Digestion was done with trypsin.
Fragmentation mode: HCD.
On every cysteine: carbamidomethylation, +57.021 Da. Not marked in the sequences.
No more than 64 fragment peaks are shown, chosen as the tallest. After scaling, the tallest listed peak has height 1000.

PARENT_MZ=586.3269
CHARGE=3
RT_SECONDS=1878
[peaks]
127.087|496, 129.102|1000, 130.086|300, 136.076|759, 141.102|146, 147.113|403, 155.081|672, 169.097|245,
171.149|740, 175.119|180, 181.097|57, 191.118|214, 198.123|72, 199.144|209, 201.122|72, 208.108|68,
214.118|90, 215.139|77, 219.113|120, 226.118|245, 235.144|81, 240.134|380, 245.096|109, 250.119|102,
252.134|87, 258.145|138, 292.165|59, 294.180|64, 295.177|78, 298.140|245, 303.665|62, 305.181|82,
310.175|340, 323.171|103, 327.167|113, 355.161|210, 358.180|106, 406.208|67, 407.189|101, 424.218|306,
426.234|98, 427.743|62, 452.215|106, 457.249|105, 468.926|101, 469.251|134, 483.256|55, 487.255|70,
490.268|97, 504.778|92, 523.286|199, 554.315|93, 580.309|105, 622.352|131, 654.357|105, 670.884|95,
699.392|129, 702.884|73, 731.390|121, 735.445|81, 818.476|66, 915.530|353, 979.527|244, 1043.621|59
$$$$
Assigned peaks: 147.113 is y(1) +K, 310.175 is y(2) +Y, 424.218 is y(3) +N, 523.286 is y(4) +V, 622.352 is y(5) +V, 735.445 is y(6) +I, 979.527 is y(8) +PM(+15.99), 490.268 is y(8)(2+), 554.315 is y(9)(2+) +K, 654.357 is y(11)(2+) +AE, 702.884 is y(12)(2+) +P, 731.390 is y(13)(2+) +G, 199.144 is b(2) +VV, 129.102 is y(1)-H2O, 130.086 is y(1)-NH3, 292.165 is y(2)-H2O, 406.208 is y(3)-H2O, 407.189 is y(3)-NH3, 818.476 is y(7)-CH4SO, 915.530 is y(8)-CH4SO, 1043.621 is y(9)-CH4SO, 670.884 is y(12)-CH4SO(2+), 699.392 is y(13)-CH4SO(2+), 171.149 is a(2), 226.118 is int(GPA), 252.134 is int(PGP), 298.140 is int(PAE), 323.171 is int(PGPA), 355.161 is int(GPAE), 358.180 is int(PM(+15.99)I), 426.234 is int(PAEK), 452.215 is int(PGPAE), 457.249 is int(PM(+15.99)IV), 580.309 is int(PGPAEK), 136.076 is immonium Y
Sequence: VVPGPAEKPM(+15.99)IVVNYK
ID confidence: high, 99%
Modifications: oxidation on M10; Elemental formula: C81H133N19O22S; Mass error: -0.3 ppm; Neutral mass: 1755.959 Da